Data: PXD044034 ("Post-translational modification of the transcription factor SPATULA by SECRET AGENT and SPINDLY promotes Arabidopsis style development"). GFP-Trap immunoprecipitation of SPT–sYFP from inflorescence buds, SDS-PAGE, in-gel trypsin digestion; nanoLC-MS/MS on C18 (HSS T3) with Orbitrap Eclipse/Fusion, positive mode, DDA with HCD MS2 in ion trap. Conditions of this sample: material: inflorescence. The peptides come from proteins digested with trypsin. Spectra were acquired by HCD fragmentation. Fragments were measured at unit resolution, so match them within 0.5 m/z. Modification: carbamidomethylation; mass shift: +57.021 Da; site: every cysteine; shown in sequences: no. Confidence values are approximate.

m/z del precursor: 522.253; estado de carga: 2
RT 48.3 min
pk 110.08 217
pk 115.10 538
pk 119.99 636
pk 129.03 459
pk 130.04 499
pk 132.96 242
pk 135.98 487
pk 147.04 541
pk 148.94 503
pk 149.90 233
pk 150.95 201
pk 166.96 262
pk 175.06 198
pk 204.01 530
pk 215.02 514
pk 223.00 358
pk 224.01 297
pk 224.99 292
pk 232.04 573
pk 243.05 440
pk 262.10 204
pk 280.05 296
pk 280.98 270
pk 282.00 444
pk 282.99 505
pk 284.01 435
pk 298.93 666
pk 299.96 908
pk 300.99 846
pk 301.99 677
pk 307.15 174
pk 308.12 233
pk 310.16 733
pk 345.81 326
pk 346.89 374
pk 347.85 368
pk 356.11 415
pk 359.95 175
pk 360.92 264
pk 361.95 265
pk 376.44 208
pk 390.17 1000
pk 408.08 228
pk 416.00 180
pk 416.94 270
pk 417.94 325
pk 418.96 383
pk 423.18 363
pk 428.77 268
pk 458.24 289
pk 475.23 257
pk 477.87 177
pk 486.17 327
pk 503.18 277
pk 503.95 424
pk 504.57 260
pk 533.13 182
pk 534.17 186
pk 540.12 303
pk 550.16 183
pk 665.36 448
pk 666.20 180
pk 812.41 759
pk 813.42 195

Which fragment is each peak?
  147.04 y(1) +K
  310.16 y(2) +Y
  423.18 y(3) +L
  665.36 y(5) +NQ
  812.41 y(6) +F
  232.04 b(2) +AC
  475.23 b(4)-H2O
  204.01 a(2)
  119.99 immonium F
  135.98 immonium Y
  666.20 y(5) isotope
  813.42 y(6) isotope

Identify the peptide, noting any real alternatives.
ACFNQLYK [almost certain, 99%]